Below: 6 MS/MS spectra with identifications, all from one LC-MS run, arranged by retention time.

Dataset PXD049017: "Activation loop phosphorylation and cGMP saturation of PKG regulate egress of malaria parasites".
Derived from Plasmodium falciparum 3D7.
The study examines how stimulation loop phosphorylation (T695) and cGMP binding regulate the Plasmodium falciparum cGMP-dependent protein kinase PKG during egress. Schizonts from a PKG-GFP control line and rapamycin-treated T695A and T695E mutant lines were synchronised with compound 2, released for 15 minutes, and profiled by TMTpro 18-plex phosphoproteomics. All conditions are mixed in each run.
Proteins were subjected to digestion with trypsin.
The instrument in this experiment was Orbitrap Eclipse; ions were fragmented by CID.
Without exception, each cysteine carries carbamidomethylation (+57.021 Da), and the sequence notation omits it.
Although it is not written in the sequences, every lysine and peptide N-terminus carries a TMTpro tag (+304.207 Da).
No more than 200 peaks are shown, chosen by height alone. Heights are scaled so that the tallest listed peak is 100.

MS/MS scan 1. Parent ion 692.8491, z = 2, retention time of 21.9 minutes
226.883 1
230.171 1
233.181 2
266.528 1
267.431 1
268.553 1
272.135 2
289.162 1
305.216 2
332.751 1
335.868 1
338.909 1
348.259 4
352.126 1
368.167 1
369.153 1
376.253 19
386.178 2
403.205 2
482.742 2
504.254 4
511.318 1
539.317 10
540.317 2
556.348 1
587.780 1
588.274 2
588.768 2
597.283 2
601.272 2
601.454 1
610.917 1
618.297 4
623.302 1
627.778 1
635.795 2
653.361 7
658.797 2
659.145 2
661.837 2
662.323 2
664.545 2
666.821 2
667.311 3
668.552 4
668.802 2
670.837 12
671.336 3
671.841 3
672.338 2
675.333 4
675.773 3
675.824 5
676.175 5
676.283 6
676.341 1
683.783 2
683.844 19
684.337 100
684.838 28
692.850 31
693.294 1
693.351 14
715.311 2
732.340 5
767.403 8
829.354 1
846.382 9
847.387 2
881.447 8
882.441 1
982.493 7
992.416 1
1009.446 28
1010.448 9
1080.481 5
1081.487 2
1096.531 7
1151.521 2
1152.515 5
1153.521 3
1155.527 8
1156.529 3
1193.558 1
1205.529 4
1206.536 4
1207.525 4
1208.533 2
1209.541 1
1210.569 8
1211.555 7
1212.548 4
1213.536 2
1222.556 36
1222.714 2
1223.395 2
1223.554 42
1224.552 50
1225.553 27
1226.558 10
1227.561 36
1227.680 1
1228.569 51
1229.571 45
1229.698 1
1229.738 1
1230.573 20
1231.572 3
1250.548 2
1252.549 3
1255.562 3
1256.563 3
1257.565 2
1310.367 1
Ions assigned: 289.162 (y2 +NR), 403.205 (y3 +N), 504.254 (y4 +T), 618.297 (y5 +N), 732.340 (y6 +N), 846.382 (y7 +N), 1009.446 (y8 +Y), 376.253 (b1 +A), 539.317 (b2 +Y), 653.361 (b3 +N), 767.403 (b4 +N), 881.447 (b5 +N), 982.493 (b6 +T), 1096.531 (b7 +N), 1210.569 (b8 +N), 272.135 (y2-NH3), 386.178 (y3-NH3), 601.272 (y5-NH3), 715.311 (y6-NH3), 829.354 (y7-NH3), 992.416 (y8-NH3), 1193.558 (b8-NH3), 348.259 (a1), 511.318 (a2), 683.844 (parent-H2O^2), 684.337 (parent-NH3^2), 692.850 (parent^2), 305.216 (intact tag), 540.317 (b2 M+1), 684.838 (parent-NH3^2 M+1), 693.351 (parent^2 M+1), 847.387 (y7 M+1), 1010.448 (y8 M+1)
Call: AYNNNTNNR (confident, 99%)

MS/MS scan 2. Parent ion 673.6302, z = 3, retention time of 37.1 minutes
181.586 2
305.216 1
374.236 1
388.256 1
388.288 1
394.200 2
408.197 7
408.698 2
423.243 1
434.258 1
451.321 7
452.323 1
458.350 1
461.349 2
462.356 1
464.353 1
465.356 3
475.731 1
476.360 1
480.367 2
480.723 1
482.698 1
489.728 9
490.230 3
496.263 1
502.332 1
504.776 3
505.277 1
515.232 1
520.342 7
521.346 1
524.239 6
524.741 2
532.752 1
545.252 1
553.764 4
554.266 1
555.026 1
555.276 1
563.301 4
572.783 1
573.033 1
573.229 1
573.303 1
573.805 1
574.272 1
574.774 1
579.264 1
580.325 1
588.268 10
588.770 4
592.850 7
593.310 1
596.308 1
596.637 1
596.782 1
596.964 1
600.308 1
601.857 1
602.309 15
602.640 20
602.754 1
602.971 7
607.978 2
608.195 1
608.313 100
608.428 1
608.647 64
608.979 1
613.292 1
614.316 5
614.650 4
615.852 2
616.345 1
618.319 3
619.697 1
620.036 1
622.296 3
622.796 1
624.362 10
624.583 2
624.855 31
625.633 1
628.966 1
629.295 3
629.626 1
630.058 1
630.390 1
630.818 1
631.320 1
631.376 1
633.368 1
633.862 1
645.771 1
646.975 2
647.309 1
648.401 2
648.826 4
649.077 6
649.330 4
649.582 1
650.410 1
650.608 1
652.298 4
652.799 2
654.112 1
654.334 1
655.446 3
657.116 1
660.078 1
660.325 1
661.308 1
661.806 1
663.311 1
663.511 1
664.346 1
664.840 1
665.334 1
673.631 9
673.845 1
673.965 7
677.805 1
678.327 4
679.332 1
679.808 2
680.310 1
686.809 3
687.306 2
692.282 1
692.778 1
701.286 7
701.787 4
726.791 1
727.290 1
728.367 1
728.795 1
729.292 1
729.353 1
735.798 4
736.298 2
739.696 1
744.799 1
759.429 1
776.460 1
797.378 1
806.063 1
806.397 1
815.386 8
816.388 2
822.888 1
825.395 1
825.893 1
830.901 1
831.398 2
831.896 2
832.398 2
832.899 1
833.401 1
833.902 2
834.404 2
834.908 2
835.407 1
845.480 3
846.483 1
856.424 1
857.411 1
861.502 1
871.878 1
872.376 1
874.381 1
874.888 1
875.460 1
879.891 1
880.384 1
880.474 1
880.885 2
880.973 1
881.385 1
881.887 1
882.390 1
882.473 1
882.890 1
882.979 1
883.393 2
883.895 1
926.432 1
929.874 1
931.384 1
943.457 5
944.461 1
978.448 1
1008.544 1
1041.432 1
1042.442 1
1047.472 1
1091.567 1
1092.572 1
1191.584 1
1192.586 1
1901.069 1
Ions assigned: 451.321 (y1 +K), 618.319 (y2 +S(+79.97)), 1041.432 (y5 +S(+79.97)QQ), 602.754 (y6^2 +Y), 728.795 (y8^2 +DH), 434.258 (b1 +E), 563.301 (b2 +E), 678.327 (b3 +D), 815.386 (b4 +H), 408.197 (b4^2), 978.448 (b5 +Y), 489.728 (b5^2), 573.229 (b6^2 +S(+79.97)), 701.286 (b8^2 +QQ), 520.342 (y2-H3PO4), 600.308 (y2-H2O), 648.401 (y3-H3PO4), 728.367 (y3-H2O), 729.353 (y3-NH3), 776.460 (y4-H3PO4), 856.424 (y4-H2O), 857.411 (y4-NH3), 943.457 (y5-H3PO4), 553.764 (y6-H3PO4^2), 622.296 (y7-H3PO4^2), 679.808 (y8-H3PO4^2), 797.378 (b4-H2O), 480.723 (b5-H2O^2), 1047.472 (b6-H3PO4), 524.239 (b6-H3PO4^2), 588.268 (b7-H3PO4^2), 652.298 (b8-H3PO4^2), 692.282 (b8-H2O^2), 735.798 (b9-H3PO4^2), 673.631 (parent^3), 305.216 (intact tag), 408.698 (b4^2 M+1), 452.323 (y1 M+1), 490.230 (b5^2 M+1), 521.346 (y2-H3PO4 M+1), 524.741 (b6-H3PO4^2 M+1), 554.266 (y6-H3PO4^2 M+1), 588.770 (b7-H3PO4^2 M+1), 622.796 (y7-H3PO4^2 M+1), 652.799 (b8-H3PO4^2 M+1), 673.965 (parent^3 M+1), 679.332 (b3 M+1), 680.310 (y8-H3PO4^2 M+1), 692.778 (b8-H2O^2 M+1), 701.787 (b8^2 M+1), 729.292 (y8^2 M+1), 736.298 (b9-H3PO4^2 M+1), 816.388 (b4 M+1), 944.461 (y5-H3PO4 M+1), 1042.442 (y5 M+1)
Call: EEDHYS(+79.97)QQS(+79.97)K (confident, 99%)

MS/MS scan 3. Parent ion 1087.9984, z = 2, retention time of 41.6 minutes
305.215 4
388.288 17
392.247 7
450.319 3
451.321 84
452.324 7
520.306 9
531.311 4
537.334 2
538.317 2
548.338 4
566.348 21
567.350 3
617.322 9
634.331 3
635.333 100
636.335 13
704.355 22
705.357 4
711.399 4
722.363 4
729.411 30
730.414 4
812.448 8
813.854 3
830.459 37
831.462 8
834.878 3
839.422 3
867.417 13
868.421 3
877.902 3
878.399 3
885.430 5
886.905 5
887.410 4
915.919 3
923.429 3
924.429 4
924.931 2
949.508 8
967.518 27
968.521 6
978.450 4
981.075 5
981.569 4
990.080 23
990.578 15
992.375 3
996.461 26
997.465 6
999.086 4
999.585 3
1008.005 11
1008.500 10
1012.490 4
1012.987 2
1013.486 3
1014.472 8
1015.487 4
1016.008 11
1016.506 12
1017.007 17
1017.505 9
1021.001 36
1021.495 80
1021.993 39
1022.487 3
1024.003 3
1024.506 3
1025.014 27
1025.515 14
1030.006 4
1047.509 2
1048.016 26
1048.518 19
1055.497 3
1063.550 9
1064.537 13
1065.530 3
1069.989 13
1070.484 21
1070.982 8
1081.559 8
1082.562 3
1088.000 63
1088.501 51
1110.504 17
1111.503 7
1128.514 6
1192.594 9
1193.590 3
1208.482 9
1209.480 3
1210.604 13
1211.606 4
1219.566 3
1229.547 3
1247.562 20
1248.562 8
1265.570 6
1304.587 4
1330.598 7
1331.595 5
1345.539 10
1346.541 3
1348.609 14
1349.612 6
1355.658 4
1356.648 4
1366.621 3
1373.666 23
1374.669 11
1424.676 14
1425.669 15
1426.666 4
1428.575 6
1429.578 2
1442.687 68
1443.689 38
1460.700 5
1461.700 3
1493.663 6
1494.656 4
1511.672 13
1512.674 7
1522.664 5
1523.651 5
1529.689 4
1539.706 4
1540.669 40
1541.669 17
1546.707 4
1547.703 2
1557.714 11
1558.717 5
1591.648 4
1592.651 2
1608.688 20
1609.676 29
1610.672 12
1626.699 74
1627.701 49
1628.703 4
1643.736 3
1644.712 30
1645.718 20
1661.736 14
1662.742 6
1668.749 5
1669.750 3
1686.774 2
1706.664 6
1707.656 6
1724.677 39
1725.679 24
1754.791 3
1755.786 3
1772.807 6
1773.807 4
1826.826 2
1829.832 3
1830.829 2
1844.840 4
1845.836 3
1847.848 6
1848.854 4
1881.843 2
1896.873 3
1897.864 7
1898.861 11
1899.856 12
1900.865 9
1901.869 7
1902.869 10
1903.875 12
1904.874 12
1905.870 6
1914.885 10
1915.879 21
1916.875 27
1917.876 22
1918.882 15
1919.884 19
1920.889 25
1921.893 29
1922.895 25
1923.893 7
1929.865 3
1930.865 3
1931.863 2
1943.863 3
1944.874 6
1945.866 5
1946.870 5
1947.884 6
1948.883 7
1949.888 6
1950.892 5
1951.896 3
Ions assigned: 451.321 (y1 +K), 566.348 (y2 +D), 729.411 (y3 +Y), 830.459 (y4 +T), 967.518 (y5 +H), 1081.559 (y6 +N), 1210.604 (y7 +E), 1373.666 (y8 +Y), 1540.669 (y9 +S(+79.97)), 392.247 (b1 +S), 520.306 (b2 +Q), 635.333 (b3 +D), 1208.482 (b7), 1345.539 (b8 +H), 1724.677 (b11 +TYD), 548.338 (y2-H2O), 711.399 (y3-H2O), 812.448 (y4-H2O), 949.508 (y5-H2O), 1063.550 (y6-H2O), 1064.537 (y6-NH3), 1192.594 (y7-H2O), 1355.658 (y8-H2O), 1442.687 (y9-H3PO4), 1522.664 (y9-H2O), 1557.714 (y10-H3PO4), 617.322 (b3-H2O), 704.355 (b4-H3PO4), 867.417 (b5-H3PO4), 996.461 (b6-H3PO4), 1110.504 (b7-H3PO4), 1247.562 (b8-H3PO4), 1348.609 (b9-H3PO4), 1428.575 (b9-H2O), 1511.672 (b10-H3PO4), 1591.648 (b10-H2O), 1626.699 (b11-H3PO4), 1706.664 (b11-H2O), 813.854 (b11-H3PO4^2), 1088.000 (parent^2), 305.215 (intact tag), 452.324 (y1 M+1), 567.350 (y2 M+1), 636.335 (b3 M+1), 705.357 (b4-H3PO4 M+1), 730.414 (y3 M+1), 831.462 (y4 M+1), 868.421 (b5-H3PO4 M+1), 968.521 (y5 M+1), 997.465 (b6-H3PO4 M+1), 1082.562 (y6 M+1), 1088.501 (parent^2 M+1), 1111.503 (b7-H3PO4 M+1), 1193.590 (y7-H2O M+1), 1209.480 (b7 M+1), 1211.606 (y7 M+1), 1248.562 (b8-H3PO4 M+1), 1346.541 (b8 M+1), 1349.612 (b9-H3PO4 M+1), 1374.669 (y8 M+1), 1429.578 (b9-H2O M+1), 1443.689 (y9-H3PO4 M+1), 1512.674 (b10-H3PO4 M+1), 1541.669 (y9 M+1), 1558.717 (y10-H3PO4 M+1), 1592.651 (b10-H2O M+1), 1627.701 (b11-H3PO4 M+1), 1628.703 (b11-H3PO4 M+2), 1707.656 (b11-H2O M+1), 1725.679 (b11 M+1)
Call: SQDS(+79.97)YENHTYDK (confident, 99%)

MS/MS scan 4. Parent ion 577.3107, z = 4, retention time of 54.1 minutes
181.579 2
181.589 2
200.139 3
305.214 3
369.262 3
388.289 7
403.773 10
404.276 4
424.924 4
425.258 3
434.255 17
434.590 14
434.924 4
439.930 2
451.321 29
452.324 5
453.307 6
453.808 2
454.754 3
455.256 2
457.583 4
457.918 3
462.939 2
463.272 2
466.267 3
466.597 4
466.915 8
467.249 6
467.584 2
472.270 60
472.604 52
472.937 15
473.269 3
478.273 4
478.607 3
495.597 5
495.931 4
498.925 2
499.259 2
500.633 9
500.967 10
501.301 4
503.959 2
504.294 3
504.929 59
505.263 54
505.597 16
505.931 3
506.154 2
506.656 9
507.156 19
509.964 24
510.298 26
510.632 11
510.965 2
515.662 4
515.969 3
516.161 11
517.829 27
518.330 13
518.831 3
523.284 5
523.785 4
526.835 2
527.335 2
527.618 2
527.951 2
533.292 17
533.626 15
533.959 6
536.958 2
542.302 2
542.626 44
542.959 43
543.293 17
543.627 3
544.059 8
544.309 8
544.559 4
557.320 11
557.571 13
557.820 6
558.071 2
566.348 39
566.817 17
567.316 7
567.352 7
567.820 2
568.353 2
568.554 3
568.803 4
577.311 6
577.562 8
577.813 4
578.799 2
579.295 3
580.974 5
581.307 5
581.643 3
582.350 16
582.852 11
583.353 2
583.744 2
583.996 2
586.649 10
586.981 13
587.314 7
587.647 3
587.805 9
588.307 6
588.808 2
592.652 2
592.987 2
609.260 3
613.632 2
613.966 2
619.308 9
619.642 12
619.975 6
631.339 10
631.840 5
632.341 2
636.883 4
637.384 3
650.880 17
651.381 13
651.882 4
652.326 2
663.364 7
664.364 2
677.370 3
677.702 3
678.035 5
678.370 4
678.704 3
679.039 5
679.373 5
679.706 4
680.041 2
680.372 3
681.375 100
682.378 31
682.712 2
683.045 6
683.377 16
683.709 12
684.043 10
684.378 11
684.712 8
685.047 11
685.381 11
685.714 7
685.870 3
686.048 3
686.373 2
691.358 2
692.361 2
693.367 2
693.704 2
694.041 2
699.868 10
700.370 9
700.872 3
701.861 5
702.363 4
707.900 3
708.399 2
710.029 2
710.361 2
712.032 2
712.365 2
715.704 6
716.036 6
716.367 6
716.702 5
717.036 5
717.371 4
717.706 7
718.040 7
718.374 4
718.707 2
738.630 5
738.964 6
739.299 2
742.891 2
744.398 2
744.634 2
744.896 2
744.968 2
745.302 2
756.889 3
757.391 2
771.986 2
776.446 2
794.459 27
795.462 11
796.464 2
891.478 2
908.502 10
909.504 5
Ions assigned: 451.321 (y1 +K), 566.348 (y2 +D), 681.375 (y3 +D), 794.459 (y4 +I), 908.502 (y5 +N), 454.754 (y5^2), 523.284 (y6^2 +H), 587.805 (y7^2 +E), 652.326 (y8^2 +E), 701.861 (y9^2 +V), 369.262 (b1^2 +K), 566.817 (b4^2 +S(+79.97)VE), 631.339 (b5^2 +E), 699.868 (b6^2 +H), 466.915 (b6^3), 756.889 (b7^2 +N), 504.929 (b7^3), 542.626 (b8^3 +I), 619.308 (b10^3 +DD), 663.364 (y3-H2O), 776.446 (y4-H2O), 891.478 (y5-NH3), 579.295 (y7-NH3^2), 403.773 (b2-H3PO4^2), 453.307 (b3-H3PO4^2), 517.829 (b4-H3PO4^2), 582.350 (b5-H3PO4^2), 650.880 (b6-H3PO4^2), 691.358 (b6-NH3^2), 707.900 (b7-H3PO4^2), 577.311 (parent^4), 305.214 (intact tag), 404.276 (b2-H3PO4^2 M+1), 452.324 (y1 M+1), 453.808 (b3-H3PO4^2 M+1), 455.256 (y5^2 M+1), 467.249 (b6^3 M+1), 467.584 (b6^3 M+2), 505.263 (b7^3 M+1), 505.597 (b7^3 M+2), 505.931 (b7^3 M+3), 518.330 (b4-H3PO4^2 M+1), 518.831 (b4-H3PO4^2 M+2), 523.785 (y6^2 M+1), 542.959 (b8^3 M+1), 543.293 (b8^3 M+2), 543.627 (b8^3 M+3), 567.316 (b4^2 M+1), 567.352 (y2 M+1), 567.820 (b4^2 M+2), 568.353 (y2 M+2), 577.562 (parent^4 M+1), 577.813 (parent^4 M+2), 582.852 (b5-H3PO4^2 M+1), 583.353 (b5-H3PO4^2 M+2), 588.307 (y7^2 M+1), 588.808 (y7^2 M+2), 619.642 (b10^3 M+1), 619.975 (b10^3 M+2), 631.840 (b5^2 M+1), 632.341 (b5^2 M+2), 651.381 (b6-H3PO4^2 M+1), 651.882 (b6-H3PO4^2 M+2), 664.364 (y3-H2O M+1), 682.378 (y3 M+1), 683.377 (y3 M+2), 684.378 (y3 M+3), 700.370 (b6^2 M+1), 700.872 (b6^2 M+2), 702.363 (y9^2 M+1), 708.399 (b7-H3PO4^2 M+1), 757.391 (b7^2 M+1), 795.462 (y4 M+1), 796.464 (y4 M+2), 909.504 (y5 M+1)
Call: KS(+79.97)VEEHNIDDK (confident, 99%)

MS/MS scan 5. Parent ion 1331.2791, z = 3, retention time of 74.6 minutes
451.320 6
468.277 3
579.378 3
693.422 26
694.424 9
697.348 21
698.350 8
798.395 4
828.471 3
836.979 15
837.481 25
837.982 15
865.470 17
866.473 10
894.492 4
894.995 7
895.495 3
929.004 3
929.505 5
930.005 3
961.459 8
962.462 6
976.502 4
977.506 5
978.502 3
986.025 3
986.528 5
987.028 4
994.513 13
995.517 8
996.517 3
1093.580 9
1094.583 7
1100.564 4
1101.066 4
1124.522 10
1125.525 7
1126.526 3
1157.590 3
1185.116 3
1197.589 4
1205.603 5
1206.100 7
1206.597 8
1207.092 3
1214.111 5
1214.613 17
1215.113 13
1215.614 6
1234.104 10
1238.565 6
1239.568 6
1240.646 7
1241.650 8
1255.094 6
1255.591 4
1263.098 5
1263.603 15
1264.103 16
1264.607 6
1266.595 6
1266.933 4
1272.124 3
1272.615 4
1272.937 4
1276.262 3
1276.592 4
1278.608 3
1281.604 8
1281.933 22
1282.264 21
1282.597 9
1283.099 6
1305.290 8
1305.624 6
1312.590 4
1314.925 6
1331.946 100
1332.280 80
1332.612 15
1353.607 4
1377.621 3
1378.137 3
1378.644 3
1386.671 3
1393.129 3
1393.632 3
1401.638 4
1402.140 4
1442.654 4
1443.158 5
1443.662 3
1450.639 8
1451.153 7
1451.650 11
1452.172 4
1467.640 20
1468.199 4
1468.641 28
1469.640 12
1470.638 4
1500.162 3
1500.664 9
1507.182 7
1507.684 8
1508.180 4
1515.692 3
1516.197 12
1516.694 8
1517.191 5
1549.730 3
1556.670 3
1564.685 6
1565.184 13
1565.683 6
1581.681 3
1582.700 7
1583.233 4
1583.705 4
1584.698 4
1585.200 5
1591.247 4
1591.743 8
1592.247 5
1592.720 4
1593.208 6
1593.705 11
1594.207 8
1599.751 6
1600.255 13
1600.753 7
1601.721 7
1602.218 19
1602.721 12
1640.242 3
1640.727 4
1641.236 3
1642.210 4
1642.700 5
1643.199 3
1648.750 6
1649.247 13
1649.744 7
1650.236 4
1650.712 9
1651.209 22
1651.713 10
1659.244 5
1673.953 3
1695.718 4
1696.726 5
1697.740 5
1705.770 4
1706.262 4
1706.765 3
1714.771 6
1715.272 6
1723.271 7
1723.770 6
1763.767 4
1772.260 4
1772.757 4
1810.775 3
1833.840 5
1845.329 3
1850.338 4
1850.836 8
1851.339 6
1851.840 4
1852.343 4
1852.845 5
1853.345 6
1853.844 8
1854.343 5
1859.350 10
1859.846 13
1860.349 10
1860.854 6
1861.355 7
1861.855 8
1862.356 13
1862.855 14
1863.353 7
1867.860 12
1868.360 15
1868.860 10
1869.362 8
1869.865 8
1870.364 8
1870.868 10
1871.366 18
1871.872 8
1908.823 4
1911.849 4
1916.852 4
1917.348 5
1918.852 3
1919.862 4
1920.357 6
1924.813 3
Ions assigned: 451.320 (y1 +K), 579.378 (y2 +Q), 693.422 (y3 +N), 865.470 (y5 +GD), 994.513 (y6 +E), 1093.580 (y7 +V), 1240.646 (y8 +F), 836.979 (y9^2 +K), 894.492 (y10^2 +D), 1263.098 (y16^2), 1516.197 (y20^2), 1705.770 (y23^2 +DTY), 468.277 (b1 +Y), 697.348 (b3 +ND), 798.395 (b4 +T), 961.459 (b5 +Y), 1124.522 (b6 +Y), 1238.565 (b7 +N), 1467.640 (b9 +ND), 1581.681 (b10 +N), 1695.718 (b11 +N), 976.502 (y6-H2O), 828.471 (y9-NH3^2), 929.004 (y11-H3PO4^2), 986.025 (y12-H3PO4^2), 1214.111 (y16-H3PO4^2), 1507.182 (y20-H2O^2), 694.424 (y3 M+1), 698.350 (b3 M+1), 837.481 (y9^2 M+1), 837.982 (y9^2 M+2), 866.473 (y5 M+1), 894.995 (y10^2 M+1), 895.495 (y10^2 M+2), 929.505 (y11-H3PO4^2 M+1), 930.005 (y11-H3PO4^2 M+2), 962.462 (b5 M+1), 986.528 (y12-H3PO4^2 M+1), 987.028 (y12-H3PO4^2 M+2), 995.517 (y6 M+1), 996.517 (y6 M+2), 1094.583 (y7 M+1), 1125.525 (b6 M+1), 1126.526 (b6 M+2), 1239.568 (b7 M+1), 1241.650 (y8 M+1), 1263.603 (y16^2 M+1), 1264.103 (y16^2 M+2), 1264.607 (y16^2 M+3), 1468.641 (b9 M+1), 1469.640 (b9 M+2), 1470.638 (b9 M+3), 1507.684 (y20-H2O^2 M+1), 1508.180 (y20-H2O^2 M+2), 1516.694 (y20^2 M+1), 1517.191 (y20^2 M+2), 1696.726 (b11 M+1), 1697.740 (b11 M+2), 1706.262 (y23^2 M+1), 1706.765 (y23^2 M+2)
Call: YNDTYYNNDNNNNNS(+79.97)DKFVEGDNQK (confident, 99%)

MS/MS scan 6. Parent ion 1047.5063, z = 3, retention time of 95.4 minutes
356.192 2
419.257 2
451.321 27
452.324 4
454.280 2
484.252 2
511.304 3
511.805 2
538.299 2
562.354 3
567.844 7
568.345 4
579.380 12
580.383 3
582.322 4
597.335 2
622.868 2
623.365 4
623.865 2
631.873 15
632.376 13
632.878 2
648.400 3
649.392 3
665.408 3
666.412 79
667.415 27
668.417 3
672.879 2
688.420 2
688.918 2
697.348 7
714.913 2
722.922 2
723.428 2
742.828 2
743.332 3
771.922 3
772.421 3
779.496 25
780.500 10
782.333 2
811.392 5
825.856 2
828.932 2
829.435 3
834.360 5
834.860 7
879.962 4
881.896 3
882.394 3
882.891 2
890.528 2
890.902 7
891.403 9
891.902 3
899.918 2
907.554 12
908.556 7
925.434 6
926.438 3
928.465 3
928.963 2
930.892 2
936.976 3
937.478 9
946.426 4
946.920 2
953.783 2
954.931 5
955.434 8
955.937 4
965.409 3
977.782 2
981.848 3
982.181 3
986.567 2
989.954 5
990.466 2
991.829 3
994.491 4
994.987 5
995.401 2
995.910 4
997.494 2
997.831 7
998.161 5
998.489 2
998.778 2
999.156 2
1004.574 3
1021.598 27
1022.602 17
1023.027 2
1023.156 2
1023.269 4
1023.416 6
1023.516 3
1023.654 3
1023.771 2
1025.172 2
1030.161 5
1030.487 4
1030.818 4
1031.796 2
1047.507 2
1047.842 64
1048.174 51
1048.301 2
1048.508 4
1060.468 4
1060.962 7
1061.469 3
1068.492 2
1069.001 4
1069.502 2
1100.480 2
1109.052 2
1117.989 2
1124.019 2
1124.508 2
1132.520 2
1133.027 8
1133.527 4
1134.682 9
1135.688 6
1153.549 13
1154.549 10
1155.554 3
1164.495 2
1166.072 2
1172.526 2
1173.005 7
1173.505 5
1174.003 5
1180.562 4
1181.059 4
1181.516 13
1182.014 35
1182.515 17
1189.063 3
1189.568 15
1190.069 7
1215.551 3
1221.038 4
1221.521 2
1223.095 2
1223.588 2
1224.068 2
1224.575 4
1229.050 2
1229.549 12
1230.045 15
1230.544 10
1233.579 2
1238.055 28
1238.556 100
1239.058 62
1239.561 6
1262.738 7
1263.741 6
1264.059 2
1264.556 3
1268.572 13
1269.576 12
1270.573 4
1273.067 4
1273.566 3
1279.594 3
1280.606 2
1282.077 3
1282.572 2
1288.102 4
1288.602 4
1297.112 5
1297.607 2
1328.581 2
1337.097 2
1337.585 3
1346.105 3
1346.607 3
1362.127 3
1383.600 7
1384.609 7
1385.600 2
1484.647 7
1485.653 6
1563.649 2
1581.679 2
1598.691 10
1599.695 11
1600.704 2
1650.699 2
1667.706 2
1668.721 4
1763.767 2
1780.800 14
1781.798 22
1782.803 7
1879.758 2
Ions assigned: 451.321 (y1 +K), 579.380 (y2 +Q), 666.412 (y3 +S), 779.496 (y4 +I), 907.554 (y5 +Q), 454.280 (y5^2), 1021.598 (y6 +N), 511.304 (y6^2), 1134.682 (y7 +L), 567.844 (y7^2), 1262.738 (y8 +Q), 631.873 (y8^2), 688.420 (y9^2 +I), 771.922 (y10^2 +S(+79.97)), 828.932 (y11^2 +N), 936.976 (y13^2 +DT), 994.491 (y14^2 +D), 419.257 (b1 +N), 582.322 (b2 +Y), 697.348 (b3 +D), 811.392 (b4 +N), 925.434 (b5 +N), 1153.549 (b7 +DL), 1268.572 (b8 +D), 1383.600 (b9 +D), 1484.647 (b10 +T), 1598.691 (b11 +N), 562.354 (y2-NH3), 648.400 (y3-H2O), 890.528 (y5-NH3), 1004.574 (y6-NH3), 622.868 (y8-H2O^2), 623.365 (y8-NH3^2), 722.922 (y10-H3PO4^2), 928.465 (y13-NH3^2), 1581.679 (b11-NH3), 1667.706 (b12-H3PO4), 1780.800 (b13-H3PO4), 1047.507 (parent^3), 356.192 (int. QLN), 484.252 (int. QLNQ), 452.324 (y1 M+1), 511.805 (y6^2 M+1), 568.345 (y7^2 M+1), 580.383 (y2 M+1), 623.865 (y8-NH3^2 M+1), 632.376 (y8^2 M+1), 632.878 (y8^2 M+2), 667.415 (y3 M+1), 668.417 (y3 M+2), 688.918 (y9^2 M+1), 723.428 (y10-H3PO4^2 M+1), 772.421 (y10^2 M+1), 780.500 (y4 M+1), 829.435 (y11^2 M+1), 908.556 (y5 M+1), 926.438 (b5 M+1), 928.963 (y13-NH3^2 M+1), 994.987 (y14^2 M+1), 1022.602 (y6 M+1), 1135.688 (y7 M+1), 1154.549 (b7 M+1), 1155.554 (b7 M+2), 1263.741 (y8 M+1), 1269.576 (b8 M+1), 1270.573 (b8 M+2), 1384.609 (b9 M+1), 1485.653 (b10 M+1), 1599.695 (b11 M+1), 1600.704 (b11 M+2), 1668.721 (b12-H3PO4 M+1), 1781.798 (b13-H3PO4 M+1), 1782.803 (b13-H3PO4 M+2)
Call: NYDNNDLDDTNS(+79.97)IQLNQISQK (confident, 99%)